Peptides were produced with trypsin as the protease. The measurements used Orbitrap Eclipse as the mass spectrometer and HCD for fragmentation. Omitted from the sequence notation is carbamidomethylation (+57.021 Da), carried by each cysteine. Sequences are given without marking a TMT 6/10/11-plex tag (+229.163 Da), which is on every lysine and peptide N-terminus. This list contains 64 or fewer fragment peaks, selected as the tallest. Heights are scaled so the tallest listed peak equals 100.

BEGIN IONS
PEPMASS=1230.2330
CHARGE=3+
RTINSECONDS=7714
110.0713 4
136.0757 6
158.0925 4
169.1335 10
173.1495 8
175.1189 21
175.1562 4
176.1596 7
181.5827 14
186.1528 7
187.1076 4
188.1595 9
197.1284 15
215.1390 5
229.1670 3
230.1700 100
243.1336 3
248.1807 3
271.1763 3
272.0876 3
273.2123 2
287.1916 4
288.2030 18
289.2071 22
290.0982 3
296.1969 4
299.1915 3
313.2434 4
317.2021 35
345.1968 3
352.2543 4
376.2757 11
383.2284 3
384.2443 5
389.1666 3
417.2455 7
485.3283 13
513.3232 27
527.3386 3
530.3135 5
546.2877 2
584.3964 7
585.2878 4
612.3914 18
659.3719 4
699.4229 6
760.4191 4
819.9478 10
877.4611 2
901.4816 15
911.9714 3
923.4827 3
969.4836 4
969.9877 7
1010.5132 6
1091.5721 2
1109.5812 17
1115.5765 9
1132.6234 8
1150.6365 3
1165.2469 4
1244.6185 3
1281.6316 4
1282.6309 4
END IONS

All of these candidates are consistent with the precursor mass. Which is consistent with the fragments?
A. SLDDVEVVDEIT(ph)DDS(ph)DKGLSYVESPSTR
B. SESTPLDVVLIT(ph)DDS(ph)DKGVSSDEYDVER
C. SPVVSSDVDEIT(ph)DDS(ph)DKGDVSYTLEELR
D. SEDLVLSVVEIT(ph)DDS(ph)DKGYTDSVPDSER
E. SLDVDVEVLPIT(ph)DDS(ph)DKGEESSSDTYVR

Which one? C, SPVVSSDVDEIT(ph)DDS(ph)DKGDVSYTLEELR. b and y ions matched to peaks: 2 for A, 2 for B, 19 for C, 2 for D and 2 for E.

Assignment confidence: 99%
Fragment ions:
Y immonium 136.0757
y1-NH3 158.0925
PV-CO internal 169.1335
y1 175.1189
VS internal 187.1076
PV internal 197.1284
TL internal 215.1390
tag ion 230.1700
EI internal 243.1336
y2-NH3 271.1763
SSD-H2O internal 272.0876
y2 288.2030
a1 289.2071
SSD internal 290.0982
PVV internal 296.1969
b1 317.2021
PVVS internal 383.2284
VSSD internal 389.1666
y3 417.2455
a3 485.3283
b3 513.3232
DKG internal 530.3135
y4 546.2877
a4 584.3964
PVVSSD internal 585.2878
b4 612.3914
y5 659.3719
b5 699.4229
y6 760.4191
y12(2+) 819.9478
y13(2+) 877.4611
b7 901.4816
y14-H3PO4(2+) 911.9714
y7 923.4827
y15-H3PO4(2+) 969.4836
y15-H3PO4(2+) iso1 969.9877
y8 1010.5132
y9-H2O 1091.5721
y9 1109.5812
b9 1115.5765
b10 1244.6185
y11 1281.6316
y11 iso1 1282.6309